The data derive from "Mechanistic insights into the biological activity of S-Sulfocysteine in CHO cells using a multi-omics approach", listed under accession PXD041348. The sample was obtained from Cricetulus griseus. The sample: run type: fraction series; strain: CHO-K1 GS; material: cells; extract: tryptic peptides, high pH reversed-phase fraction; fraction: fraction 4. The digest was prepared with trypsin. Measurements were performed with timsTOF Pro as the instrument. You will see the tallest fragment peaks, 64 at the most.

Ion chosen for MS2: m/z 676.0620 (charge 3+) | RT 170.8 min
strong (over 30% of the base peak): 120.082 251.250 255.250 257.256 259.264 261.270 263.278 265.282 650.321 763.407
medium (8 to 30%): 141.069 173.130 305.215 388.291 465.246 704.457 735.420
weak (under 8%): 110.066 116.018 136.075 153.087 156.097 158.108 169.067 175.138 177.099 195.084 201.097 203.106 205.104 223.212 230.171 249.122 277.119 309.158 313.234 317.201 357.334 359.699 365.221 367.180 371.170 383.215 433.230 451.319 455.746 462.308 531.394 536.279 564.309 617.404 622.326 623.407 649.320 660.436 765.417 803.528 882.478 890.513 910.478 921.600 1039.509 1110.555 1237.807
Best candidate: [TMTpro]-C[Carbamidomethyl]ANLFEALVGT[Dehydrated]LK[TMTpro] - 0.85
Mods: a TMTpro tag on the N-terminus, carbamidomethylation on C1, dehydration on T11 and a TMTpro tag on K13
Chemical formula: C80[13C]14H154N18[15N]4O24S
Intensity explained: 29%
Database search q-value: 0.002
Neutral mass: 2025.164 Da
Residues the ladder does not order: G10-L12
Fragment matches: 451.319 -> y1 +K[TMTpro], 704.457 -> y4 +GT[Dehydrated]L, 803.528 -> y5 +V, 465.246 -> b1 +[TMTpro]-C[Carbamidomethyl], 536.279 -> b2 +A, 650.321 -> b3 +N, 763.407 -> b4 +L, 910.478 -> b5 +F, 1039.509 -> b6 +E, 1110.555 -> b7 +A, 622.326 -> a3, 882.478 -> a5, 120.082 -> immonium F, 305.215 -> cleaved tag